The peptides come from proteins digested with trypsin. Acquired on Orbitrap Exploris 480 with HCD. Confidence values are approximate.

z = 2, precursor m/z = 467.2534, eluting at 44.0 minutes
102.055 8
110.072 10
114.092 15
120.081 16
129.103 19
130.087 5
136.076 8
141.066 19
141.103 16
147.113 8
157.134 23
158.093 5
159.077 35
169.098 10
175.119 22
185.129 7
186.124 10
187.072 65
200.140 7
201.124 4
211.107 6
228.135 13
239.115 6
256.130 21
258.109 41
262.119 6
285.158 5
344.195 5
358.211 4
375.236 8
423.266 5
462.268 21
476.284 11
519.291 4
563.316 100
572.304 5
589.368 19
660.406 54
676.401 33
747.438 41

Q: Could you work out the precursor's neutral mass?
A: 932.492 Da, found by subtracting 1.00728 from the m/z and multiplying the difference by 2.

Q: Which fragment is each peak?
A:
  102.055 imm. E
  157.134 internal-AI-CO
  158.093 y1-NH3
  159.077 a2
  175.119 y1
  185.129 internal-AI
  187.072 b2
  201.124 internal-SL
  258.109 b3
  358.211 y3-NH3
  375.236 y3
  462.268 y4
  563.316 y5
  676.401 y6
  747.438 y7

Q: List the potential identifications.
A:
1. GEAITSSLR - 99%

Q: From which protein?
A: Adenylyl cyclase-associated protein (A0A8R2C7Y1), residues 298 to 306; it is shared, with other genes numbering 1.

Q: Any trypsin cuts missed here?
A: No site was missed.

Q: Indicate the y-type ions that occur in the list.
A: y1, y3, y4, y5, y6 and y7.